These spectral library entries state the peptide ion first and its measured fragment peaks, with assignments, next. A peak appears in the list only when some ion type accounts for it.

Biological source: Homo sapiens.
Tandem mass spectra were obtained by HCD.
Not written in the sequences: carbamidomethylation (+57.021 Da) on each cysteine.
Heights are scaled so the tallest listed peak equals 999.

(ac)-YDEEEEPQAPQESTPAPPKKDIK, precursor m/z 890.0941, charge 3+
101.07  31 [imm. Q];
102.06  73 [imm. E];
129.10  48 [y1-H2O];
136.08  160 [imm. Y];
147.11  38 [y1];
178.09  261 [a1];
198.12  16 [internal-PQ-CO];
206.08  218 [b1];
217.08  83 [internal-ES];
226.12  188 [internal-PQ];
241.08  126 [internal-EE-H2O];
245.08  494 [internal-DE];
259.09  344 [internal-EE];
260.20  128 [y2];
297.16  185 [internal-PQA];
321.11  356 [b2];
337.15  60 [internal-EPQ-H2O];
355.16  70 [internal-EPQ];
356.11  82 [internal-DEE-H2O];
370.12  87 [internal-EEE-H2O];
374.12  276 [internal-DEE];
375.22  43 [y3];
388.13  73 [internal-EEE];
413.26  50 [y7++];
422.16  30 [a3];
450.15  318 [b3];
497.31  34 [y9++];
503.16  114 [internal-DEEE];
503.32  29 [y4];
517.18  14 [internal-EEEE];
561.18  41 [b4-H2O];
579.19  254 [b4];
651.31  16 [internal-PQAPQE];
679.41  16 [internal-PPKKDI];
708.24  102 [b5];
728.46  33 [y6];
759.91  28 [y14-NH3++];
768.43  348 [y14++];
803.94  155 [y15++];
825.52  172 [y7];
837.27  17 [b6];
867.97  17 [y16++];
868.48  27 [y16++ isotope];
907.49  62 [y17-H2O++];
916.50  999 [y17++];
972.02  113 [y18-H2O++];
972.52  150 [y18-NH3++];
981.02  125 [y18++];
981.53  173 [y18++ isotope];
993.61  116 [y9];
1036.54  57 [y19-H2O++];
1037.04  87 [y19-H2O++ isotope];
1045.54  200 [y19++];
1094.67  15 [y10];
1101.56  63 [y20-NH3++];
1110.06  116 [y20++];
1165.58  28 [y21-H2O++];
1181.68  47 [y11];
1223.59  27 [y22-NH3++];
1232.10  26 [y22++];
1261.58  15 [b22++];
1535.84  156 [y14]
Est. probability: 99%

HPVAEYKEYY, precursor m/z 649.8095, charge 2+
110.07  342 [imm. H];
136.08  153 [imm. Y];
169.13  95 [internal-PV-CO];
182.08  115 [y1];
197.13  75 [internal-PV];
235.12  480 [b2];
316.18  70 [b3-H2O];
345.15  265 [y2];
468.74  92 [b8-H2O++];
477.74  86 [b8++];
516.26  18 [b5-H2O];
534.27  28 [b5];
550.27  170 [b9-H2O++];
559.27  292 [b9++];
581.28  312 [y9++];
602.29  18 [y4];
640.81  999 [prec-H2O++];
697.34  56 [b6];
765.34  29 [y5];
807.41  19 [b7-H2O];
825.43  33 [b7];
936.46  91 [b8-H2O];
954.46  61 [b8];
965.43  75 [y7];
1064.50  96 [y8];
1161.54  75 [y9]
Est. probability: 99%

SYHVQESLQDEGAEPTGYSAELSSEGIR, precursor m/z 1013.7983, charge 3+
136.08  59 [imm. Y];
171.11  60 [internal-GI];
175.12  393 [y1];
199.11  120 [internal-PT];
201.09  77 [internal-AE];
217.08  50 [internal-ES];
244.09  81 [internal-QD];
245.08  85 [internal-DE];
258.11  36 [internal-QE];
302.10  84 [internal-DEG];
330.17  52 [internal-ESL];
345.23  170 [y3];
388.16  238 [b3];
419.19  36 [internal-PTGY];
474.27  52 [y4];
487.23  121 [b4];
561.30  134 [y5];
594.27  61 [b10++];
615.29  98 [b5];
648.33  267 [y6];
687.30  66 [b12++];
733.86  229 [y14++];
744.33  213 [b6];
761.41  225 [y7];
803.37  60 [a7];
813.36  56 [b7-H2O];
831.36  187 [b7];
890.46  183 [y8];
916.46  37 [a8];
926.44  196 [b8-H2O];
944.45  74 [b8];
961.49  221 [y9];
1048.53  616 [y10];
1072.50  151 [b9];
1187.54  114 [b10];
1211.59  178 [y11];
1268.61  337 [y12];
1316.57  175 [b11];
1373.60  107 [b12];
1444.64  165 [b13];
1448.70  92 [y14-H2O];
1466.71  999 [y14];
1573.68  362 [b14];
1595.77  63 [y15]
Est. probability: 99%

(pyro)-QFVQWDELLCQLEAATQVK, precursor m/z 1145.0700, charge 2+
101.07  343 [imm. Q];
120.08  655 [imm. F];
129.10  208 [y1-H2O];
130.09  227 [y1-NH3];
147.11  389 [y1];
159.09  241 [imm. W];
200.14  54 [internal-VQ-CO];
227.18  55 [internal-LL];
228.13  611 [internal-VQ];
230.11  113 [internal-TQ];
242.15  111 [internal-QL];
245.08  154 [internal-DE];
246.18  291 [y2];
287.15  60 [internal-QW-CO];
301.15  47 [internal-ATQ];
302.11  47 [internal-WD];
315.14  110 [internal-QW];
330.18  233 [a3];
356.23  130 [y3-H2O];
357.21  115 [y3-NH3];
358.18  704 [b3];
374.24  179 [y3];
375.21  177 [internal-FVQ];
413.15  134 [internal-WDE-H2O];
430.17  164 [internal-QWD];
431.16  283 [internal-WDE];
475.29  602 [y4];
486.24  833 [b4];
544.24  149 [internal-WDEL];
546.33  361 [y5];
559.21  205 [internal-QWDE];
617.36  424 [y6];
672.31  737 [b5];
746.40  426 [y7];
787.34  309 [b6];
859.49  286 [y8];
916.38  469 [b7];
987.55  271 [y9];
1029.47  244 [b8];
1124.55  49 [b9-H2O];
1129.55  46 [y10-H2O];
1142.55  183 [b9];
1147.58  999 [y10];
1260.66  598 [y11];
1373.75  257 [y12];
1485.77  46 [y13-NH3];
1502.80  173 [y13];
1600.79  44 [y14-NH3];
1617.82  326 [y14];
1803.88  136 [y15]
Est. probability: 99%